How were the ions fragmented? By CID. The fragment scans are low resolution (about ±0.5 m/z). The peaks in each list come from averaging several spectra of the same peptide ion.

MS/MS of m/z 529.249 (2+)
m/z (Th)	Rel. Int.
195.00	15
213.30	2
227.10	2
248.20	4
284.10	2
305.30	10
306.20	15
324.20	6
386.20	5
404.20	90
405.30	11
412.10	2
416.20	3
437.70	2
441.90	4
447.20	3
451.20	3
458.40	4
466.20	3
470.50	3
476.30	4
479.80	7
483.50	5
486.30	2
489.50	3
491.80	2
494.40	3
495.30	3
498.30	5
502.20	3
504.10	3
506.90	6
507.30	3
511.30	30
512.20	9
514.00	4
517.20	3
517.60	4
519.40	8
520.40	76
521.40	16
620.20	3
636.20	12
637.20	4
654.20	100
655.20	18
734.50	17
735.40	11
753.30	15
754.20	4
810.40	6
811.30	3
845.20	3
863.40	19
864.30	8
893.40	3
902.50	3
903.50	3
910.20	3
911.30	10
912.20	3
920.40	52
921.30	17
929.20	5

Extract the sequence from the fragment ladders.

Since the precursor at m/z 529.249 has charge 2+, its neutral mass is 1056.483 Da.

y series read C-terminus first; origin at water plus a proton (19.018):
y2 248.20: +229.18 = a mass that would fit D + N, or K/Q + T
y3 305.30: +57.10 = G
y4 404.20: +98.90 = V
y5 519.40: +115.20 = D
y7 734.50: +215.10 = a mass that would fit K/Q + S, or N + T
y8 863.40: +128.90 = E
y9 920.40: +57.00 = G
Remaining mass between the last y ion and MH+: 137.09 = H

b ladder, starting at 1.007 for a proton, read from the N-terminus:
b2 195.00: +193.99 = a mass that would fit G + H, or P + P
b? 654.20: +459.20 = an unassigned stretch
b? 753.30: +99.10 = V
b? 810.40: +57.10 = G
b? 911.30: +100.90 = T
Gap between the last b ion and the whole peptide (MH+, less water): 128.18 = K/Q

Partial sequence: HGE[215.10 Da]DVGT(K/Q).

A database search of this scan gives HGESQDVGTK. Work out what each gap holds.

215.10 = SQ (calculated 215.091)
The whole peptide comes to 1056.484 Da, against 1056.483 measured.

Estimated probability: 99%
Ion assignments:
248.20 → y2
305.30 → y3
404.20 → y4
519.40 → y5
734.50 → y7
863.40 → y8
920.40 → y9
195.00 → b2
654.20 → b6
753.30 → b7
810.40 → b8
911.30 → b9
386.20 → y4-H2O
502.20 → y5-NH3
902.50 → y9-H2O
306.20 → b3-H2O
636.20 → b6-H2O
893.40 → b9-H2O
511.30 → a5
520.40 → p-H2O(2+)
405.30 → y4 13C
655.20 → b6 13C
754.20 → b7 13C
811.30 → b8 13C
864.30 → y8 13C
912.20 → b9 13C
921.30 → y9 13C